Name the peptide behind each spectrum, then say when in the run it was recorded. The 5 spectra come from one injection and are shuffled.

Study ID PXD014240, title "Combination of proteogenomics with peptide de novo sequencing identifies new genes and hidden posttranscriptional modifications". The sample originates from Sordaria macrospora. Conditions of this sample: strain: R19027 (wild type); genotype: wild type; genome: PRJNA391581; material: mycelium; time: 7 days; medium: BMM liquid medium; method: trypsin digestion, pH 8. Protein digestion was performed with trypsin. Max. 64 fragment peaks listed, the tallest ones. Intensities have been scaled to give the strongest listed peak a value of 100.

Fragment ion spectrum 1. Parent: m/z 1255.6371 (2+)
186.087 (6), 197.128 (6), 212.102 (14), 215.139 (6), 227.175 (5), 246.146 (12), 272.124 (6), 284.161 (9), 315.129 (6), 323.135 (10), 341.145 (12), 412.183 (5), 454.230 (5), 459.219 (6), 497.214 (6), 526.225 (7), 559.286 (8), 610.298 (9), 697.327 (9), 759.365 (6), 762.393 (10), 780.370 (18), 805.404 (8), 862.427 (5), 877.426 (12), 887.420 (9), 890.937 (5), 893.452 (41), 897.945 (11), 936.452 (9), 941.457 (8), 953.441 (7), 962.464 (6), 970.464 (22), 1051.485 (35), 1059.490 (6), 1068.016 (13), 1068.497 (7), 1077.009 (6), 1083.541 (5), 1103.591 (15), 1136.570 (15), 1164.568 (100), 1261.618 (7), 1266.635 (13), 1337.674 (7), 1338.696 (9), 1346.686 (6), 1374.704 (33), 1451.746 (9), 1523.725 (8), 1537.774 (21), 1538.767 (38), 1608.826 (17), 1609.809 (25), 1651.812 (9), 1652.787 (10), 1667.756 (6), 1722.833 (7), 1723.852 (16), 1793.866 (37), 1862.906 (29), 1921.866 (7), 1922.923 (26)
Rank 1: DGVPVSPFHDIPLYANAEQTILN
Chance of being right: 99%
Identified fragments: 186.09 int AN | 197.13 int VP | 215.14 int TI | 227.18 int IL | 246.15 y2 | 272.12 b3 | 284.16 int PVS | 315.13 int NAE | 497.21 int PFHD | 559.29 int PLYAN | 610.30 int PFHDI | 936.45 b9 | 953.44 b18-NH3²⁺ | 1051.49 b10 | 1068.02 b20-NH3²⁺ | 1136.57 y10 | 1164.57 b11 | 1261.62 b12 | 1346.69 y12 | 1374.70 b13 | 1537.77 b14 | 1538.77 b14 13C | 1608.83 b15 | 1722.83 b16 | 1793.87 b17 | 1922.92 b18
Retention time: 98.0 min

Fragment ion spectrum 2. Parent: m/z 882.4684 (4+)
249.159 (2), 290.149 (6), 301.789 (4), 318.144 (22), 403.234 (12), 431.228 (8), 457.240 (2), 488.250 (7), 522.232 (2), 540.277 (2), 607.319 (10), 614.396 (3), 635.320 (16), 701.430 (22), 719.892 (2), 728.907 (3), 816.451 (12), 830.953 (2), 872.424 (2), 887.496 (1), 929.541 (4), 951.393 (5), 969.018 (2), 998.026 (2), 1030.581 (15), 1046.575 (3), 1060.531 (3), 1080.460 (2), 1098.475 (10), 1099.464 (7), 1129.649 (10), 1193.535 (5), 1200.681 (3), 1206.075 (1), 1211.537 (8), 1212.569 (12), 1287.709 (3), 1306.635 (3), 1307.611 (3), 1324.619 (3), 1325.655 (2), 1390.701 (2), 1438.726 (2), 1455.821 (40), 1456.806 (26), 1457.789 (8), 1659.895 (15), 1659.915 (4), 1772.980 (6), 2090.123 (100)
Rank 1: TQGGLTYN(+0.98)DFLLLPGYIGFPASAVTLDSPITKR
Chance of being right: 95%
Identified fragments: 318.14 int PGY | 431.23 int LPGY | 457.24 b5 | 488.25 int PGYIG | 540.28 b6-H2O | 614.40 y5 | 701.43 y6 | 719.89 y14-NH3²⁺ | 816.45 y7 | 929.54 y8 | 951.39 b9 | 1030.58 y9 | 1080.46 b10-H2O | 1098.48 b10 | 1129.65 y10 | 1193.54 b11-H2O | 1200.68 y11 | 1211.54 b11 | 1287.71 y12 | 1306.64 b12-H2O | 1307.61 b12-NH3 | 1324.62 b12 | 1455.82 y14 | 1659.92 y16 | 1772.98 y17 | 2090.12 y20
Retention time: 110.2 min

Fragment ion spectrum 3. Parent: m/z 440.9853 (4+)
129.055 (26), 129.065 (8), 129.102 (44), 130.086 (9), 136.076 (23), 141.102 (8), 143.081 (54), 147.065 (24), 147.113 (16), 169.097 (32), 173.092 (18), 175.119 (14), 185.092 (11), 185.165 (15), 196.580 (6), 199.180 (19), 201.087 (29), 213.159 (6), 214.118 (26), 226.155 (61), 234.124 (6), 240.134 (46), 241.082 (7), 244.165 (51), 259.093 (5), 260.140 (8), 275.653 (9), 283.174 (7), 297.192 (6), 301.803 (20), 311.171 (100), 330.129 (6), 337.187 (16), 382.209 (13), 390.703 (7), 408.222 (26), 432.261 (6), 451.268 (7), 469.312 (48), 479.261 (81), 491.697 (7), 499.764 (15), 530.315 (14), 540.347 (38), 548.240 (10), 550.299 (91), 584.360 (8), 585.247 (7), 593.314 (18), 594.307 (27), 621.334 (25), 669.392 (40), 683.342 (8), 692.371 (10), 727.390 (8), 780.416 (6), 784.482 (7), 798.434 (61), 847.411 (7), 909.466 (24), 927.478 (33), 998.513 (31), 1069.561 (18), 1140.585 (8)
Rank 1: PAAAPAAAAAAEEEAPKPK
Chance of being right: 99%
Identified fragments: 129.10 y1-H2O | 130.09 y1-NH3 | 141.10 a2 | 143.08 int AA | 147.11 y1 | 169.10 b2 | 173.09 int AE-CO | 201.09 int AE | 214.12 int AAA | 226.16 y2-H2O | 240.13 b3 | 241.08 int EE-H2O | 244.17 y2 | 259.09 int EE | 283.17 a4 | 297.19 int APK | 311.17 b4 | 330.13 int AEE | 382.21 int PAAAA | 408.22 b5 | 451.27 a6 | 469.31 y4 | 479.26 b6 | 499.76 y9²⁺ | 540.35 y5 | 550.30 b7 | 621.33 b8 | 669.39 y6 | 692.37 b9 | 780.42 y7-H2O | 798.43 y7 | 909.47 y8-H2O | 927.48 y8 | 998.51 y9 | 1140.59 y11
Retention time: 27.5 min

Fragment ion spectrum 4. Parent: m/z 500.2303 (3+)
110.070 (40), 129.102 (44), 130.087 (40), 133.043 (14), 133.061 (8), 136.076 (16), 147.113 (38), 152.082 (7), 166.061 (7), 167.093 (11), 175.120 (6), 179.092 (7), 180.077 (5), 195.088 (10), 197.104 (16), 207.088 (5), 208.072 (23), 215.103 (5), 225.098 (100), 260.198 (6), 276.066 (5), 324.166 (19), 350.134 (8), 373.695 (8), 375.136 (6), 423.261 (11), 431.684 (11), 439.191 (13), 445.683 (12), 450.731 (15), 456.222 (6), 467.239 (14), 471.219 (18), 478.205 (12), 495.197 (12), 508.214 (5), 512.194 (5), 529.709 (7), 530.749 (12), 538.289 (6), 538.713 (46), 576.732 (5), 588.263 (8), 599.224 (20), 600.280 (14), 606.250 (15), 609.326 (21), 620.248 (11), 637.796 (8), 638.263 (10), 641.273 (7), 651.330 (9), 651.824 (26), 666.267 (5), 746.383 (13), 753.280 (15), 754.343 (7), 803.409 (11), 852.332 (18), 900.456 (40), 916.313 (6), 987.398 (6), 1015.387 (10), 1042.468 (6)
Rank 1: SHVDC(+57.02)PGHADYIK
Chance of being right: 99%
Identified fragments: 110.07 immonium H | 129.10 y1-H2O | 130.09 y1-NH3 | 133.04 immonium C(cam) | 136.08 immonium Y | 147.11 y1 | 167.09 int GH-CO | 195.09 int GH | 197.10 a2 | 207.09 b2-H2O | 215.10 int VD | 225.10 b2 | 260.20 y2 | 276.07 int DC(+57.02) | 324.17 b3 | 350.13 int ADY | 373.70 y6²⁺ | 375.14 int VDC(+57.02) | 423.26 y3 | 439.19 b4 | 445.68 b8²⁺ | 450.73 y8²⁺ | 471.22 y12³⁺ | 478.21 int PGHAD | 512.19 int HVDC(+57.02) | 529.71 b10-H2O²⁺ | 530.75 y9²⁺ | 538.29 y4 | 538.71 b10²⁺ | 588.26 y10²⁺ | 599.22 b5 | 609.33 y5 | 620.25 b11²⁺ | 637.80 y11²⁺ | 641.27 int PGHADY | 746.38 y6 | 803.41 y7 | 900.46 y8 | 1042.47 y9-H2O
Retention time: 8.5 min

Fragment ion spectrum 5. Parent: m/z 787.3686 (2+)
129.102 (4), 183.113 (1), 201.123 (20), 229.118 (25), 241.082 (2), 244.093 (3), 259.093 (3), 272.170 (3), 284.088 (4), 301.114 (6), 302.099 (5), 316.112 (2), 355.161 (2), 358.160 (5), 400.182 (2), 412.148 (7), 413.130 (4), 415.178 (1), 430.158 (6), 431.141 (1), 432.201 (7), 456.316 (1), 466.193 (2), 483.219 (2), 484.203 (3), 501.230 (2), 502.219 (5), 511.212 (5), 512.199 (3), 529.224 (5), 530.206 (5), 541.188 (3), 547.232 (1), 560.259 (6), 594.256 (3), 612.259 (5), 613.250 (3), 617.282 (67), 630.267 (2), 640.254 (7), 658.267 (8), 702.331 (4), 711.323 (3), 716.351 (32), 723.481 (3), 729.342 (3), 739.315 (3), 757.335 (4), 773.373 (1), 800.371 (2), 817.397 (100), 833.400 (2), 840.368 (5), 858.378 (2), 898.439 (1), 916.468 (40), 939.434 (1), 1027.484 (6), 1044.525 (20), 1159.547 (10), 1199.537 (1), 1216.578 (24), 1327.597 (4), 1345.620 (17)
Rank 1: VEEGDQVTVGQC(+57.02)RP
Chance of being right: 99%
Identified fragments: 201.12 a2 | 229.12 b2 | 241.08 int EE-H2O | 244.09 int DQ | 259.09 int EE | 272.17 y2 | 284.09 int EGD-H2O | 301.11 int GDQ | 302.10 int EGD | 316.11 int EEG | 358.16 b3 | 400.18 int GDQV | 415.18 b4 | 430.16 int EGDQ | 431.14 int EEGD | 432.20 y3 | 502.22 int GQC(+57.02)R | 512.20 b5-H2O | 530.21 b5 | 560.26 y4 | 617.28 y5 | 640.25 b6-H2O | 658.27 b6 | 716.35 y6 | 729.34 a7 | 739.32 b7-H2O | 757.34 b7 | 800.37 y7-NH3 | 817.40 y7 | 840.37 b8-H2O | 858.38 b8 | 916.47 y8 | 939.43 b9-H2O | 1044.53 y9 | 1159.55 y10 | 1199.54 y11-NH3 | 1216.58 y11 | 1327.60 y12-H2O | 1345.62 y12
Retention time: 24.3 min